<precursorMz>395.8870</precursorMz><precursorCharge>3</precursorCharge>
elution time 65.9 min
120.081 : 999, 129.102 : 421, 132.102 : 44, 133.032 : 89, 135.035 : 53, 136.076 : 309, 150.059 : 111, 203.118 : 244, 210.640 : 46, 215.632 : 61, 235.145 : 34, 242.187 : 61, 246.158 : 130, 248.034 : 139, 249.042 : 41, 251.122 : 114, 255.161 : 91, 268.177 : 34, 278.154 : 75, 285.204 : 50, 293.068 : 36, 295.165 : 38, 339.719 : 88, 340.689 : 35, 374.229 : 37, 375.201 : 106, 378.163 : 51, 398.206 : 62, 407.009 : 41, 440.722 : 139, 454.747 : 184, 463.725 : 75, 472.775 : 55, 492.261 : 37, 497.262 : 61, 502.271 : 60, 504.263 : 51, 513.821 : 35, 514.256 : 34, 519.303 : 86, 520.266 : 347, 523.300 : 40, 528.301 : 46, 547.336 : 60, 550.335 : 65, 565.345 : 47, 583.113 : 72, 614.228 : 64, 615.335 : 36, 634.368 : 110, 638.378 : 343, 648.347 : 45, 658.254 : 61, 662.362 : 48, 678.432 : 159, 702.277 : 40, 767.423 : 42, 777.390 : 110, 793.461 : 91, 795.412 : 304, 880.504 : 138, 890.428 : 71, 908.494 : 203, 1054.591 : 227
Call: RKYAFELKM
Reliability: confident, 99%
Molecular formula: C55H88N14O13S; Precursor error: +1.3 ppm; Explained intensity: 39%; Backbone bonds with an ion: 5 of 8; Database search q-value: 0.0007; Protein match: Dedicator of cytokinesis protein 10 (DOCK10, Q96BY6); Position in protein: 254-262; Organism: Homo sapiens
What each peak is: 120.08 immonium F; 136.08 immonium Y; 150.06 y1; 215.63 b3-H2O++; 268.18 b2-NH3; 278.15 y2; 285.20 b2; 398.21 b6++; 454.75 b7++; 502.27 b4-NH3; 519.30 b4; 767.42 a6; 777.39 b6-H2O; 795.41 b6; 880.50 a7; 908.49 b7

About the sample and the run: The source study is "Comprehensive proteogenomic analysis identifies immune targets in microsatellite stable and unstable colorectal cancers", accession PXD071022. The sample under study is from Homo sapiens. These are peptides measured without any protease digest. Spectrometer: Orbitrap Ascend.